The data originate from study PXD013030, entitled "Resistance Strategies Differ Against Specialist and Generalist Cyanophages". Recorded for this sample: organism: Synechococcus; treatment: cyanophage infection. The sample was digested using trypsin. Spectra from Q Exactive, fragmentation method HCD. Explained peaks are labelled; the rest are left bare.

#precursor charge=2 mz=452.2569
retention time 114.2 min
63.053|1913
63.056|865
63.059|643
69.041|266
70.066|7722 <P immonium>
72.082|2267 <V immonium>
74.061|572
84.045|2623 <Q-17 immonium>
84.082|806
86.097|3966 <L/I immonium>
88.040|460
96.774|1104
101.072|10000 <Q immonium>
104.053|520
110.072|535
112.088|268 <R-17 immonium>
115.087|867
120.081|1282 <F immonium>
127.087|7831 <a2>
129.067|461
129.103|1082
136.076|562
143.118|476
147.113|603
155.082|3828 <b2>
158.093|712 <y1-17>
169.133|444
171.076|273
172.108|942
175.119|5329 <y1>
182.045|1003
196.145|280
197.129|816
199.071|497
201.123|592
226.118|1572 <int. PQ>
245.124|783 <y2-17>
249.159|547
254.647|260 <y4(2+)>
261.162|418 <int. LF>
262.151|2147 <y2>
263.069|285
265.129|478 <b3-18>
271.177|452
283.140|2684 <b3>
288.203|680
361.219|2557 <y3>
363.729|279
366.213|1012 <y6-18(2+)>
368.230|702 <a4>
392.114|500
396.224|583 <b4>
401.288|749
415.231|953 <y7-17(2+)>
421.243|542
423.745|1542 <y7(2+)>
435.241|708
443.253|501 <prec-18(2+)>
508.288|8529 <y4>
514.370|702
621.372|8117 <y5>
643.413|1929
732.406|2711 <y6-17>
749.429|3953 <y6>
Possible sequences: {"GPQLFVSR": 0.99}
Cleavages seen: 7 of 7
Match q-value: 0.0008